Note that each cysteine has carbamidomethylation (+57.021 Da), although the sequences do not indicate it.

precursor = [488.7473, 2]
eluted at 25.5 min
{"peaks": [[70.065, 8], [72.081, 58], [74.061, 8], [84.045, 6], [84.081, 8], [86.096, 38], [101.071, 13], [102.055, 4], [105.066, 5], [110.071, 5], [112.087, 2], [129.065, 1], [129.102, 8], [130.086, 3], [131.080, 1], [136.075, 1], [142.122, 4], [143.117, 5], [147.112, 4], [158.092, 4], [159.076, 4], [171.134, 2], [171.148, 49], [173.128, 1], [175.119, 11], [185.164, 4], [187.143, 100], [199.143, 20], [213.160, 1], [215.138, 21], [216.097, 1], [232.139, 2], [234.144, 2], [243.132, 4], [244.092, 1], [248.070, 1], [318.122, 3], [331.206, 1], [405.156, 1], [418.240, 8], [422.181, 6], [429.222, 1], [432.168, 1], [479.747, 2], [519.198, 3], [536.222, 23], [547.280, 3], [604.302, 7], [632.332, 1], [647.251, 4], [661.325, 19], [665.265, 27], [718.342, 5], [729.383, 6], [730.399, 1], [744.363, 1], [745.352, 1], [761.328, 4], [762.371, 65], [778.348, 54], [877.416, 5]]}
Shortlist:
#1 VVLENSCR: secure, 99%
Chemical formula: C39H69N13O14S
Mass error: -0.7 ppm
Order not fixed by the main ion series: S6-C7
Peak assignments: y1+ +R = 175.12; y3+ +SC = 422.18; y4+ +N = 536.22; y5+ +E = 665.27; y6+ +L = 778.35; y7+ +V = 877.42; b2+ +VV = 199.14; y1-NH3+ = 158.09; y2-NH3+ = 318.12; y3-NH3+ = 405.16; y4-NH3+ = 519.20; y5-H2O+ = 647.25; y6-NH3+ = 761.33; a2+ = 171.15; int(VL-CO) = 185.16; int(VL) = 213.16; int(LE-CO) = 215.14; int(EN-CO) = 216.10; int(LE) = 243.13; int(EN) = 244.09; int(SC) = 248.07; Imm-V = 72.08; Imm-E-H2O = 84.05; Imm-L/I = 86.10; Imm-E = 102.06; Imm-R-NH3 = 112.09

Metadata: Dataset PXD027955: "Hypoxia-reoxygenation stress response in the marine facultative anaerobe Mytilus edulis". Species: Mytilus edulis. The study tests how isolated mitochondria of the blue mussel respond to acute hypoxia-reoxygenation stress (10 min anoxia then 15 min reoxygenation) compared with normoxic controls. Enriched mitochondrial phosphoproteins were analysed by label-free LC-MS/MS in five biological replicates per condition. Sample conditions: material: digestive gland mitochondria; extract: phosphoprotein enrichment; treatment: normoxic control. Peptides were produced with trypsin as the protease. Instrument used: Q Exactive.